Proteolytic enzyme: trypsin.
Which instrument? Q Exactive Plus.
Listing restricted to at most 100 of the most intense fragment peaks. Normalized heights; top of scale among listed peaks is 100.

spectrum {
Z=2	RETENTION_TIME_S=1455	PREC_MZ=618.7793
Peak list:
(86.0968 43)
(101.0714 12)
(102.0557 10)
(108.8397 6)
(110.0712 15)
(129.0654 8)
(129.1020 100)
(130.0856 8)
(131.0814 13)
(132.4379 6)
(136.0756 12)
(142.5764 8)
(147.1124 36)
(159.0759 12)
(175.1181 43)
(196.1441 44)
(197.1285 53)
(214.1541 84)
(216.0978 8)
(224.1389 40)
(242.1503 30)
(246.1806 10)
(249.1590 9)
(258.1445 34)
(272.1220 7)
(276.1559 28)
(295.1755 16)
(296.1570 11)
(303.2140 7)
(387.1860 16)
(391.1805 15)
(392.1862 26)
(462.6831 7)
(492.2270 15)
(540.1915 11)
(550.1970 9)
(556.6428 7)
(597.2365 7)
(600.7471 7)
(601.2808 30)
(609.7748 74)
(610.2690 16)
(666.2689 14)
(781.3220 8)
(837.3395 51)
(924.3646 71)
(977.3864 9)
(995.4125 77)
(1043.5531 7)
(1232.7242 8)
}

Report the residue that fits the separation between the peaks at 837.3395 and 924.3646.
With a residue mass of 87.0320, serine (S) matches the gap of 87.0251.

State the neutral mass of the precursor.
Take the m/z, subtract 1.00728, multiply what remains by 2, and you get 1235.544 Da.

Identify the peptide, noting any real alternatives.
QLASGNC[+71.0371]SEEK 90%

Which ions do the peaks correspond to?
147.11 is y1 | 276.16 is y2 | 492.23 is y4 | 666.27 is y5 | 837.34 is y7 | 924.36 is y8 | 462.68 is y8(2+) | 995.41 is y9 | 242.15 is b2 | 129.10 is y1-H2O | 130.09 is y1-NH3 | 258.14 is y2-H2O | 387.19 is y3-H2O | 977.39 is y9-H2O | 224.14 is b2-H2O | 295.18 is b3-H2O | 296.16 is b3-NH3 | 101.07 is a1 | 214.15 is a2 | 609.77 is p-H2O(2+) | 610.27 is p-NH3(2+) | 131.08 is internal AS-CO | 159.08 is internal AS | 216.10 is internal ASG | 86.10 is immonium L/I | 102.06 is immonium E

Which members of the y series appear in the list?
y1, y2, y4, y5, y7, y8 and y9.

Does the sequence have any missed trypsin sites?
There are none.

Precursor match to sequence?
Using the theoretical m/z of 618.7799, one obtains an error of -0.9 ppm.

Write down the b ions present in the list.
b2.